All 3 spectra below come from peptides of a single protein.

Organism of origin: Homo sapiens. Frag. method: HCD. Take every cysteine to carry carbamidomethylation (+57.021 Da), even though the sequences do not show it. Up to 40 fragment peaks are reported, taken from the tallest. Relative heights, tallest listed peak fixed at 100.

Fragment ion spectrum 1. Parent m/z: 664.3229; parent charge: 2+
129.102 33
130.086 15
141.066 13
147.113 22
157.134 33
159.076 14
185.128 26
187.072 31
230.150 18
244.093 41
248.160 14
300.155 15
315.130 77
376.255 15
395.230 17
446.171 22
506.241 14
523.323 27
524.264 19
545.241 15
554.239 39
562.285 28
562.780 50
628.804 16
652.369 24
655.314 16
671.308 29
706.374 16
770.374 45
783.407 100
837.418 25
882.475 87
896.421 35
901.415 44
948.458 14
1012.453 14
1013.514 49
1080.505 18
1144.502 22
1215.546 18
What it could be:
1. ADQMVMEFTKK | probable, 95%
Fragment assignments:
129.102 33 y1-H2O
130.086 15 y1-NH3
141.066 13 unknown
147.113 22 y1
157.134 33 unknown
159.076 14 a2
185.128 26 unknown
187.072 31 b2
230.150 18 internal TK
244.093 41 internal DQ
248.160 14 unknown
300.155 15 unknown
315.130 77 b3
376.255 15 y3
395.230 17 unknown
446.171 22 b4
506.241 14 unknown
523.323 27 y4
524.264 19 unknown
545.241 15 b5
554.239 39 unknown
562.285 28 y9-H2O++
562.780 50 y9-NH3++
628.804 16 y10++
652.369 24 y5
655.314 16 prec-H2O++
671.308 29 unknown
706.374 16 unknown
770.374 45 unknown
783.407 100 y6
837.418 25 unknown
882.475 87 y7
896.421 35 unknown
901.415 44 unknown
948.458 14 unknown
1012.453 14 unknown
1013.514 49 y8
1080.505 18 unknown
1144.502 22 unknown
1215.546 18 unknown

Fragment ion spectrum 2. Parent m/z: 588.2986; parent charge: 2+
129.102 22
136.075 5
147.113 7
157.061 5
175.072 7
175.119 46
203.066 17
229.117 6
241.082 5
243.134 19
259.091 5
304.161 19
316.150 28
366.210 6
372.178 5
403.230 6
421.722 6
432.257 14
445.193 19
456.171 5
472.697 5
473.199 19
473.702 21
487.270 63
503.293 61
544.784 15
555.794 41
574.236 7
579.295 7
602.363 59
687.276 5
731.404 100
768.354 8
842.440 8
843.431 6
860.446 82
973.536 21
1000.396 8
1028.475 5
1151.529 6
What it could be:
1. SDLEEVAKER | confident, 99%
Fragment assignments:
129.102 22 unknown
136.075 5 unknown
147.113 7 unknown
157.061 5 unknown
175.072 7 a2
175.119 46 y1
203.066 17 b2
229.117 6 internal DL
241.082 5 internal EE-H2O
243.134 19 internal LE
259.091 5 internal EE
304.161 19 y2
316.150 28 b3
366.210 6 y6++
372.178 5 internal LEE
403.230 6 unknown
421.722 6 y7-H2O++
432.257 14 y3
445.193 19 b4
456.171 5 unknown
472.697 5 unknown
473.199 19 unknown
473.702 21 unknown
487.270 63 y8++
503.293 61 y4
544.784 15 y9++
555.794 41 unknown
574.236 7 b5
579.295 7 prec-H2O++
602.363 59 y5
687.276 5 unknown
731.404 100 y6
768.354 8 unknown
842.440 8 y7-H2O
843.431 6 unknown
860.446 82 y7
973.536 21 y8
1000.396 8 unknown
1028.475 5 unknown
1151.529 6 unknown

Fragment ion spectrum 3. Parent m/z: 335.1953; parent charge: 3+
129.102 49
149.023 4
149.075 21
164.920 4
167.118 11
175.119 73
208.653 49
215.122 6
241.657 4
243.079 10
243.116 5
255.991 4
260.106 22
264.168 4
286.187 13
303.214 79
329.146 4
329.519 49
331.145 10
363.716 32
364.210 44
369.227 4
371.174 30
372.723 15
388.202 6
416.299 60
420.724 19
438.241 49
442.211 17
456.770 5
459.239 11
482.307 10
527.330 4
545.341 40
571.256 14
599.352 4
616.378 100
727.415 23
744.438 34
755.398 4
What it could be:
1. KMQAEIKR | confident, 99%
Fragment assignments:
129.102 49 unknown
149.023 4 unknown
149.075 21 unknown
164.920 4 unknown
167.118 11 unknown
175.119 73 y1
208.653 49 y3++
215.122 6 unknown
241.657 4 unknown
243.079 10 unknown
243.116 5 b2-NH3
255.991 4 unknown
260.106 22 internal MQ
264.168 4 y4-H2O++
286.187 13 y2-NH3
303.214 79 y2
329.146 4 internal QAE
329.519 49 prec-NH3+++
331.145 10 internal MQA
363.716 32 y6-H2O++
364.210 44 y6-NH3++
369.227 4 unknown
371.174 30 b3-NH3
372.723 15 y6++
388.202 6 b3
416.299 60 y3
420.724 19 unknown
438.241 49 y7++
442.211 17 b4-NH3
456.770 5 unknown
459.239 11 b4
482.307 10 unknown
527.330 4 y4-H2O
545.341 40 y4
571.256 14 b5-NH3
599.352 4 y5-NH3
616.378 100 y5
727.415 23 y6-NH3
744.438 34 y6
755.398 4 unknown

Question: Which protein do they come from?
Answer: Cilia- and flagella-associated protein 45 (CFAP45, Q9UL16).

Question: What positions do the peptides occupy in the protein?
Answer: SDLEEVAKER (163-172), KMQAEIKR (310-317), ADQMVMEFTKK (336-346).

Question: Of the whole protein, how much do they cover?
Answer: They cover 5% of the protein, 29 of its 551 residues.